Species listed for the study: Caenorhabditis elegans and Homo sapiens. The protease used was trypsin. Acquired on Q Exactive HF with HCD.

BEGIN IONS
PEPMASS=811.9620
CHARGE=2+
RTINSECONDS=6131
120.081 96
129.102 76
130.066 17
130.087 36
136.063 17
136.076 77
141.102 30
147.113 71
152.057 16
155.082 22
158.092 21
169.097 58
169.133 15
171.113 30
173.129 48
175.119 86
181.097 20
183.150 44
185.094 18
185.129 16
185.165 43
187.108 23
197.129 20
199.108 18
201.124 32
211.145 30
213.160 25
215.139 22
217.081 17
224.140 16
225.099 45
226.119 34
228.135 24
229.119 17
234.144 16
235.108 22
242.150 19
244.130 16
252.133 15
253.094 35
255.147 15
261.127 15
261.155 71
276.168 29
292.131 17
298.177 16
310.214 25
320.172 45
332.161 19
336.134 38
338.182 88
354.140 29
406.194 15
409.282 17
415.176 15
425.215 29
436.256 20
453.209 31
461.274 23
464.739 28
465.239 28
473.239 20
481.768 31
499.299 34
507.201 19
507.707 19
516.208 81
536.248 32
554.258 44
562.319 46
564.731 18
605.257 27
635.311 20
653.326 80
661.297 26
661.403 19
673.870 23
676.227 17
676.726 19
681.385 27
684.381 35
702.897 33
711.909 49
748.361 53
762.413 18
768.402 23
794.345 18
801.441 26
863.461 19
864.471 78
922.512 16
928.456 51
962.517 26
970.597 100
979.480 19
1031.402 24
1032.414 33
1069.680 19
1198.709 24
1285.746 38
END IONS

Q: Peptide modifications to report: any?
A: No reportable modification.

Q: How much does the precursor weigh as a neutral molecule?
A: From (m/z − 1.00728) × 2 we get 1621.909 Da.

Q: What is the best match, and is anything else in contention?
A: SLHSEVPLVVTSINK
Chance of being right: 99%

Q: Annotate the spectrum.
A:
129.102: y1-H2O
130.087: y1-NH3
147.113: y1
173.129: a2
201.124: b2
244.130: y2-NH3
261.155: y2
310.214: internal VPL
320.172: b3-H2O
338.182: b3
354.140: internal HSE
409.282: internal VPLV
425.215: b4
453.209: internal HSEV
461.274: y4
481.768: b9^2
536.248: b5-H2O
554.258: b5
562.319: y5
635.311: b6-H2O
653.326: b6
702.897: y13-H2O^2
711.909: y13^2
863.461: b8
962.517: b9
970.597: y9
1069.680: y10
1198.709: y11
1285.746: y12

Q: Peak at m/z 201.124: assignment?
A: The peak at m/z 201.124 comes from b2, that is, the first 2 residues (SL), charge 1+.

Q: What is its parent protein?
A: MMS19 nucleotide excision repair protein (mms-19, O76384, Caenorhabditis elegans), residues 882 to 896.

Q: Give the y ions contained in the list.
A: y1, y2, y4, y5, y9, y10, y11, y12 and y13.